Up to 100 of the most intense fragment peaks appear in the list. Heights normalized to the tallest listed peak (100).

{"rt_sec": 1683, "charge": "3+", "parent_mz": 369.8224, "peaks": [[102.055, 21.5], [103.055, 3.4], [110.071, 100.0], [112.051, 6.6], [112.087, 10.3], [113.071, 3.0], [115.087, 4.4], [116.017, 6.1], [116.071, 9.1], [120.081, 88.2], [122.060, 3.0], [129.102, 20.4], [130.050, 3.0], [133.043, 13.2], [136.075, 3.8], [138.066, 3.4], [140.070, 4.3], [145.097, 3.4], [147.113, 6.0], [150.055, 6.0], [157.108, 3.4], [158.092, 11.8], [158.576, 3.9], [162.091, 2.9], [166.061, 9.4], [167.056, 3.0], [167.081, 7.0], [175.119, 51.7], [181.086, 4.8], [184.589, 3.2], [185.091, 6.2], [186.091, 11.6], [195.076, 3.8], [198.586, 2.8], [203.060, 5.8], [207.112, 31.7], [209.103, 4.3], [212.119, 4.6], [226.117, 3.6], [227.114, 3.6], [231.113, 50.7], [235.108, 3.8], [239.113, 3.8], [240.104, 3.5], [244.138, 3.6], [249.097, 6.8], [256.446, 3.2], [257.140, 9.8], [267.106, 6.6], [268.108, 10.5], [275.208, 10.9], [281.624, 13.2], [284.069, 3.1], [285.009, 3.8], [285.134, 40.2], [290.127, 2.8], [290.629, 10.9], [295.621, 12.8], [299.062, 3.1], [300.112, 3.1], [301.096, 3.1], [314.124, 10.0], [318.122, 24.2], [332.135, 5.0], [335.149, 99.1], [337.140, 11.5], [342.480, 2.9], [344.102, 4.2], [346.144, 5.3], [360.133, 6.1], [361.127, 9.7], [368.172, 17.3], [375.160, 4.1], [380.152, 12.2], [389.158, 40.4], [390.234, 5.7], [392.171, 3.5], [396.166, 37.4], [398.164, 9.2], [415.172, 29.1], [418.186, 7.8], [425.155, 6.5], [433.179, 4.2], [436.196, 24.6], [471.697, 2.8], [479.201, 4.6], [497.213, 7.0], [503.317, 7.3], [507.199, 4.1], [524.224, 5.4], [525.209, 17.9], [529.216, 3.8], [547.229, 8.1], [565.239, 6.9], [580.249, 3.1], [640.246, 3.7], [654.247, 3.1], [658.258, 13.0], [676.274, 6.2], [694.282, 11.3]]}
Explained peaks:
102.055	a1
110.071	immonium H
112.087	immonium R-NH3
120.081	immonium F
133.043	immonium C(cam)
157.108	y1-H2O
158.092	y1-NH3
175.119	y1
198.586	b3-H2O++
239.113	int HE-CO
249.097	int HE-H2O
257.140	int FH-CO
267.106	int HE
285.134	int FH
318.122	y2-NH3
335.149	y2
396.166	b3-H2O
418.186	y3-H2O
436.196	y3
525.209	b4-H2O
547.229	y4-H2O
565.239	y4
654.247	b5-H2O
676.274	y5-H2O
694.282	y5
Putative IDs:
1. EFHEETC[+57.0215]R [0.99]
Chemical formula: C45H66N14O17S | Precursor mass error: +0.2 ppm | Matched intensity: 52% | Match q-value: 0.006 | Observed mass: 1106.445 Da

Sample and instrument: Sample source (organism): Arabidopsis thaliana. Protein cleavage by trypsin. The instrument was Q Exactive Plus, and the fragmentation method was HCD.